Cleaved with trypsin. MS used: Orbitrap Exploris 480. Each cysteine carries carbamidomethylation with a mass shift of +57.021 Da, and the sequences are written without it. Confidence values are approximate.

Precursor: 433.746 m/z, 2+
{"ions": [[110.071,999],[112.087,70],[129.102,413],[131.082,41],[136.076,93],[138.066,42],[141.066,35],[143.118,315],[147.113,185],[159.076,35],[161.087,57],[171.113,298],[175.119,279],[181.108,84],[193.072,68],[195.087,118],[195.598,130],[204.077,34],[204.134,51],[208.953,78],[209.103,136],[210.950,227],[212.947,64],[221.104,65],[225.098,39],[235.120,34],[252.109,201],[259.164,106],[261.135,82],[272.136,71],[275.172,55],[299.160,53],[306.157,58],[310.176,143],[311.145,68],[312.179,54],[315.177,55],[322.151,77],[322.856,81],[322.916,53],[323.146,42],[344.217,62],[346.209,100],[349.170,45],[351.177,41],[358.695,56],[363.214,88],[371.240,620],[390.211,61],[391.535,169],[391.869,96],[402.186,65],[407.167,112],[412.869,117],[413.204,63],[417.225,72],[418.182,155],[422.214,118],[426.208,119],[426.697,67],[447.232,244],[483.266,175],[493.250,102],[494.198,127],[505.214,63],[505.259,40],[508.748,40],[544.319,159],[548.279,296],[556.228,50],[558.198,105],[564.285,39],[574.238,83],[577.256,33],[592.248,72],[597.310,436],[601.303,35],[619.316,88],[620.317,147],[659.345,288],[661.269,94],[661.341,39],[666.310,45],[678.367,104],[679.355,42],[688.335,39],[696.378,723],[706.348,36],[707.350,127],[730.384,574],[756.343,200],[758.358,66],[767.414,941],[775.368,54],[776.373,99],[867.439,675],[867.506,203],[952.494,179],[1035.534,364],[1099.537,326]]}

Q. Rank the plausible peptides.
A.
1. VAVNHAAGK - firm

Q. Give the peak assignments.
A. Imm-H at 110.07, y1-H2O at 129.10, a2 at 143.12, y1 at 147.11, b2 at 171.11, y2 at 204.13, y3 at 275.17, y6 2+ at 299.16, int(NHA) at 323.15, y4 at 346.21, int(VNH) at 351.18, int(AVNH) at 422.21, y5 at 483.27, y6 at 597.31, y7-NH3 at 679.36, y7 at 696.38, y8 at 767.41

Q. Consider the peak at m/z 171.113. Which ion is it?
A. The annotation at m/z 171.113 is b2, which stands for the first 2 residues (VA), charge 1+.